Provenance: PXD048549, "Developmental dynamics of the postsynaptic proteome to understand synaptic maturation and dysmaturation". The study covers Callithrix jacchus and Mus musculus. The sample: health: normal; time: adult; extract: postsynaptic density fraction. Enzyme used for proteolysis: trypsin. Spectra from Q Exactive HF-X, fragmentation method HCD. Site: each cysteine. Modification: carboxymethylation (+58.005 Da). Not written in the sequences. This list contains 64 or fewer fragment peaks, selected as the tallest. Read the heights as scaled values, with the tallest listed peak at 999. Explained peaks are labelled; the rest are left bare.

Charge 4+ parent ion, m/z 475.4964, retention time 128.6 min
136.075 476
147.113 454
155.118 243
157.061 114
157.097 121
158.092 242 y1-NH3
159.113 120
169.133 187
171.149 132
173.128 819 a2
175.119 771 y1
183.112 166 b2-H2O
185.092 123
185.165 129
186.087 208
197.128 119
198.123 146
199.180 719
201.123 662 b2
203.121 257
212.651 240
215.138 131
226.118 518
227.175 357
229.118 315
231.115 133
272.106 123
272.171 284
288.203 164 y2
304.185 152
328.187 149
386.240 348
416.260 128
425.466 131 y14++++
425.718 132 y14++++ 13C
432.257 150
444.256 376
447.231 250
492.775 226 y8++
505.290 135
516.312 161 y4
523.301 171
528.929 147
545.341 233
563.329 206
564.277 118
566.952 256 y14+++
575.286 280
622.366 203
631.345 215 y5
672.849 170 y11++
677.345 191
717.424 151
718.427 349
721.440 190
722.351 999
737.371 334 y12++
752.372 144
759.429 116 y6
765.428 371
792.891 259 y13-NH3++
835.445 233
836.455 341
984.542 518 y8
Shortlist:
1. ISPQEACKPQKDEVLR, confident, 99%
Modifications: only the fixed ones
Chemical formula: C80H135N23O28S
Precursor mass error: -0.1 ppm
Share of listed intensity explained: 31%
Cleavages seen: 9 of 15